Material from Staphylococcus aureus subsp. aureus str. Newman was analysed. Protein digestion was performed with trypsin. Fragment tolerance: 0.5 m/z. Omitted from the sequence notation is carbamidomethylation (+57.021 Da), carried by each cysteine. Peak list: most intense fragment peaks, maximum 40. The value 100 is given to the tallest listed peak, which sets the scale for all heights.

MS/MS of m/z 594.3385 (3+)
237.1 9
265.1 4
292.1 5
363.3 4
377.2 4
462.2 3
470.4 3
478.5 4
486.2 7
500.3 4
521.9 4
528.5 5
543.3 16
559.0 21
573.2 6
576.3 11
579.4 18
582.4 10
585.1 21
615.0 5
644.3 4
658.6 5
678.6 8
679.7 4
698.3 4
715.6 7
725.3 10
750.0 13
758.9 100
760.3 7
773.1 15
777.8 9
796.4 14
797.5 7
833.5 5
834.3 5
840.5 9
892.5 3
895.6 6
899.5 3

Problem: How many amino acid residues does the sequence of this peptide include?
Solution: A total of 16 residues.

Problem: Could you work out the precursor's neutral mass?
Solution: M = (m/z − 1.00728) × 3 = 1779.994 Da.

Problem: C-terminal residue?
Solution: Lysine, symbol K.

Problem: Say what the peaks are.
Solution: 237.1 -> a2; 265.1 -> b2; 543.3 -> b10-H2O^2; 579.4 -> y5 or y10^2; 615.0 -> y11^2; 658.6 -> y12^2; 678.6 -> y6; 679.7 -> y6 isotope; 715.6 -> y13^2; 725.3 -> b7; 750.0 -> y14-H2O^2; 758.9 -> y14^2; 840.5 -> y15^2

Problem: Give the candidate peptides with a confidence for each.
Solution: TYSNSATK(+8)IEVTIPLK(+8), probability 99%

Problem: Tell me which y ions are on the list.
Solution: y6, y11, y12, y13, y14 and y15.

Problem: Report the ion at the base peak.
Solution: m/z 758.9 corresponds to y14^2, i.e. the last 14 residues (SNSATKIEVTIPLK), charge 2+.